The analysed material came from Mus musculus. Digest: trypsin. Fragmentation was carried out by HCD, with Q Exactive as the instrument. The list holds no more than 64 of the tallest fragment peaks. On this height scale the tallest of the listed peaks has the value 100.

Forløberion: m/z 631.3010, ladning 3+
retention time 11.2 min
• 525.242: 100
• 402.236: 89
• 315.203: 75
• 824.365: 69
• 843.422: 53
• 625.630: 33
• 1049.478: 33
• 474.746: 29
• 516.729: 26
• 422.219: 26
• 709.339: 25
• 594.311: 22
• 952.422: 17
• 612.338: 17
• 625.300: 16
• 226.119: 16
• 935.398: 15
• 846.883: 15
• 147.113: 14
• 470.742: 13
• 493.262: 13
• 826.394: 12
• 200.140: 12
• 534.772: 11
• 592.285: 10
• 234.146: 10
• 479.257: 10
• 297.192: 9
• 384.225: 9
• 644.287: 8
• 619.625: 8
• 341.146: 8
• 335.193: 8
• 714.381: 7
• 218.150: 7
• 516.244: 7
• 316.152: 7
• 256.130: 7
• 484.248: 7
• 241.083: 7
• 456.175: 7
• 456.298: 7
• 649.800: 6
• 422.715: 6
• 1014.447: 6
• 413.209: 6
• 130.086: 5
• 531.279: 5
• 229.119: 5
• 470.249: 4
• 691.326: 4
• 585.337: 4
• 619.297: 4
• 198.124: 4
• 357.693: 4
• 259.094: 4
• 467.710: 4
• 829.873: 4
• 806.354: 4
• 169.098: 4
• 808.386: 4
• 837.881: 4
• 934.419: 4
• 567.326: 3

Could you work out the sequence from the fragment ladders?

Precursor m/z 631.3010 at 3+ works out to 1890.881 Da neutral mass.

Starting from water plus a proton (19.018), the y series reads from the C-terminus:
y1 147.113: +128.095 = K
y2 234.146: +87.033 = S
y3 335.193: +101.047 = T
y5 493.262: +158.069 = possibly A + S, or G + T (order not shown)
y6 594.311: +101.049 = T
y7 709.339: +115.028 = D
y8 824.365: +115.026 = D
y9 952.422: +128.057 = Q
y10 1049.478: +97.056 = P
MH+ - last y ion: 842.41 = a gap that this step does not resolve

From a start of one proton (1.007), the b ions read from the N-terminal end:
b2 200.140: +199.133 = possibly A + K (order not shown)
b4 456.298: +256.158 = possibly K + Q (order not shown)
b5 585.337: +129.039 = E
b6 714.381: +129.044 = E
b7 843.422: +129.041 = E

Combined: [gap 199.133][gap 256.158]EEEPQDDT[gap 158.069]TSK. These steps give only the mass of each gap.

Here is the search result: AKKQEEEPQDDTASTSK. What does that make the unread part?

The gap of 199.133 is AK, calculated 199.132.
The gap of 256.158 is KQ, calculated 256.154.
The gap of 158.069 is AS, calculated 158.069.
Total: 1890.881 Da calculated, 1890.881 Da from the precursor.

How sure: 99%
Marked peaks:
| m/z | ion |
|---|---|
| 147.113 | y1 |
| 234.146 | y2 |
| 335.193 | y3 |
| 493.262 | y5 |
| 594.311 | y6 |
| 709.339 | y7 |
| 824.365 | y8 |
| 952.422 | y9 |
| 1049.478 | y10 |
| 525.242 | y10^2+ |
| 846.883 | y15^2+ |
| 200.140 | b2 |
| 456.298 | b4 |
| 585.337 | b5 |
| 714.381 | b6 |
| 357.693 | b6^2+ |
| 843.422 | b7 |
| 470.742 | b8^2+ |
| 534.772 | b9^2+ |
| 592.285 | b10^2+ |
| 649.800 | b11^2+ |
| 829.873 | b15^2+ |
| 130.086 | y1-NH3 |
| 691.326 | y7-H2O |
| 806.354 | y8-H2O |
| 934.419 | y9-H2O |
| 935.398 | y9-NH3 |
| 467.710 | y9-H2O^2+ |
| 516.729 | y10-NH3^2+ |
| 837.881 | y15-H2O^2+ |
| 567.326 | b5-H2O |
| 826.394 | b7-NH3 |
| 413.209 | b7-H2O^2+ |
| 625.300 | prec-H2O^3+ |
| 625.630 | prec-NH3^3+ |
| 198.124 | internal-PQ-CO |
| 226.119 | internal-PQ |
| 241.083 | internal-EE-H2O |
| 259.094 | internal-EE |
| 341.146 | internal-PQD |
| 456.175 | internal-PQDD |